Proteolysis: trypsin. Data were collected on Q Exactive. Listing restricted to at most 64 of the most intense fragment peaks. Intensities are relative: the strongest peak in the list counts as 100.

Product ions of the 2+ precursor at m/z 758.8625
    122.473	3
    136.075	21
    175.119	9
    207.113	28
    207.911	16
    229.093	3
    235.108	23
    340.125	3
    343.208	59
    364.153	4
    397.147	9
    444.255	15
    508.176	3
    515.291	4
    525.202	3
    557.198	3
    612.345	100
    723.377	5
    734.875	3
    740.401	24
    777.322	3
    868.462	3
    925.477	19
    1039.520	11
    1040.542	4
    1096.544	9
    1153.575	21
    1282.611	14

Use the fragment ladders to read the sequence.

Precursor m/z 758.8625 at 2+ works out to 1515.710 Da neutral mass.

Reading from the C-terminal end, the y series starts at water plus a proton (19.018):
y1 175.119: +156.101 = R
y3 343.208: +168.089 = a gap that may be A + P (this step gives no order)
y4 444.255: +101.047 = T
y5 515.291: +71.036 = A
y6 612.345: +97.054 = P
y7 740.401: +128.056 = Q
y8 868.462: +128.061 = Q
y9 925.477: +57.015 = G
y10 1039.520: +114.043 = N
y11 1096.544: +57.024 = G
y12 1153.575: +57.031 = G
y13 1282.611: +129.036 = E
Interval from the last y ion to the full peptide (MH+): 234.11 = a gap that may be A + Y, or F + S, or H + P (this step gives no order)

b-ion series, N-terminus onward, starting at 1.007 (a proton):
b2 235.108: +234.101 = a gap that may be A + Y, or F + S, or H + P (this step gives no order)
b3 364.153: +129.045 = E
b 777.322: +413.169 = an unread stretch

These singly charged ions give only part of the sequence: [234.101 Da]EGGNGQQPAT[168.089 Da]R.

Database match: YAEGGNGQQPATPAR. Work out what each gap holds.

234.101 Da is YA, whose residues add up to 234.100.
168.089 Da is PA, whose residues add up to 168.090.
The whole peptide comes to 1515.707 Da, against 1515.710 measured.

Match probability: 0.99
Matched peaks:
* 136.075 = imm Y
* 175.119 = y1
* 207.113 = a2
* 229.093 = int. GGN
* 235.108 = b2
* 343.208 = y3
* 364.153 = b3
* 444.255 = y4
* 515.291 = y5
* 612.345 = y6
* 723.377 = y7-NH3
* 740.401 = y7
* 777.322 = b8
* 868.462 = y8
* 925.477 = y9
* 1039.520 = y10
* 1096.544 = y11
* 1153.575 = y12
* 1282.611 = y13